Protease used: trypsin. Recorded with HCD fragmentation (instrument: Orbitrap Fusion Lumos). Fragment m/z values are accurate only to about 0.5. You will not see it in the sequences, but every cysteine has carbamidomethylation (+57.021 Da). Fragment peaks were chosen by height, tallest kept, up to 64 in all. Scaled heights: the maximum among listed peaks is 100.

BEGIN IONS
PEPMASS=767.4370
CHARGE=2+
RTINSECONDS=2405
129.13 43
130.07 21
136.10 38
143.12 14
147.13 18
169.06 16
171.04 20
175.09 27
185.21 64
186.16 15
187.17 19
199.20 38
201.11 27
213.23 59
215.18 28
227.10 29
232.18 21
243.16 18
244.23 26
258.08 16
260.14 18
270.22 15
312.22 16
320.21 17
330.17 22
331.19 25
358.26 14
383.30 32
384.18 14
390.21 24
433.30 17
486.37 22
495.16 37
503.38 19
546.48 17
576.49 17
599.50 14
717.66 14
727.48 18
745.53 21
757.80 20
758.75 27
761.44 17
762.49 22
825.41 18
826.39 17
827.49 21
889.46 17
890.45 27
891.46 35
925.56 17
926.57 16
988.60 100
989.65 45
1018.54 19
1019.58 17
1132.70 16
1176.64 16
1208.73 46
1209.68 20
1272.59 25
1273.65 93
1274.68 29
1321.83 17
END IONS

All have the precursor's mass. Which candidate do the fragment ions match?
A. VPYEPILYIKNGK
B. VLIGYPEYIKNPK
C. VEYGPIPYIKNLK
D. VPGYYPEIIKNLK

(B)
b and y ions with a match: 2 for A, 17 for B, 8 for C and 4 for D.

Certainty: 0.99
Peak identities: y1-18 = 129.13, Imm-Y = 136.10, y1 = 147.13, a2 = 185.21, b2 = 213.23, y2 = 244.23, y3 = 358.26, b4 = 383.30, y4 = 486.37, y8^2+ = 495.16, b5 = 546.48, y9^2+ = 576.49, y5 = 599.50, precursor-18^2+ = 758.75, y6 = 762.49, y7 = 891.46, y8 = 988.60, y8 iso1 = 989.65, b10 = 1176.64, y10 = 1208.73, y10 iso1 = 1209.68, y11 = 1321.83